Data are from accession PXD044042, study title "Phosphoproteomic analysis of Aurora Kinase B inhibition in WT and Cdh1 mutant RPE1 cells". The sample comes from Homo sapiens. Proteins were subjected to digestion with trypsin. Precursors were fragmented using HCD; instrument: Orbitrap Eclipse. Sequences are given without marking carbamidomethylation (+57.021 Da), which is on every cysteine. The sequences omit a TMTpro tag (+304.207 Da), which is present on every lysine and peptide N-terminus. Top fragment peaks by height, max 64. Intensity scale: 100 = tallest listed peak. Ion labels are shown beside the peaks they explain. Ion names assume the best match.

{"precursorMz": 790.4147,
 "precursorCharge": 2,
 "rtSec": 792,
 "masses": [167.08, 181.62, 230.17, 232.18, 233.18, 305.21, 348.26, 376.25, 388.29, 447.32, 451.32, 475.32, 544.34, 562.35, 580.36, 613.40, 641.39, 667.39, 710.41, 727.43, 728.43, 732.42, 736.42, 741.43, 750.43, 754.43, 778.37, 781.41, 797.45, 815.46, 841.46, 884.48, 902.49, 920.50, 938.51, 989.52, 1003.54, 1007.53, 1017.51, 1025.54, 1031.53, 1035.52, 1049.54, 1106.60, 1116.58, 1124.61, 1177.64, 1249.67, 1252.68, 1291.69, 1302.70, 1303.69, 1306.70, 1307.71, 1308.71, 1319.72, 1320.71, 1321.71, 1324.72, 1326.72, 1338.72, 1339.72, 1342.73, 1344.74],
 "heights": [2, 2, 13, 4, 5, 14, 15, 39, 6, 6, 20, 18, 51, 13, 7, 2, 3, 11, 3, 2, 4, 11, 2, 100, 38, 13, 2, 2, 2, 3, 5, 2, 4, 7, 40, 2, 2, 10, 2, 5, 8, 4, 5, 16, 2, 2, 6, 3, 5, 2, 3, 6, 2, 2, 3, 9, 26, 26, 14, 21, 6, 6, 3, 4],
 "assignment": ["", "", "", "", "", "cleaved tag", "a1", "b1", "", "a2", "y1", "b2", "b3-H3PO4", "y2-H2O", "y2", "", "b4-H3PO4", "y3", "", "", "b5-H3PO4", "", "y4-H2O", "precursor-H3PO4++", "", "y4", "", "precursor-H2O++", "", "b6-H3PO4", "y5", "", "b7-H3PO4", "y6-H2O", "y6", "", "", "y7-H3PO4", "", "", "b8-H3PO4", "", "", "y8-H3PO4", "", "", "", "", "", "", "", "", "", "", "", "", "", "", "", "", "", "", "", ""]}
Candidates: {"AVS[Phospho]PSSSEK": "99%"}
Molecular formula: C52[13C]14H113N12[15N]4O25P
Calculated monoisotopic mass: 1578.8151 Da
Backbone bonds with an ion: 8 of 8
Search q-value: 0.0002
Protein: Nucleolar protein 8 (NOL8, Q76FK4)
Protein's organism: Homo sapiens
Measured neutral mass: 1578.815 Da
Order taken from the database: none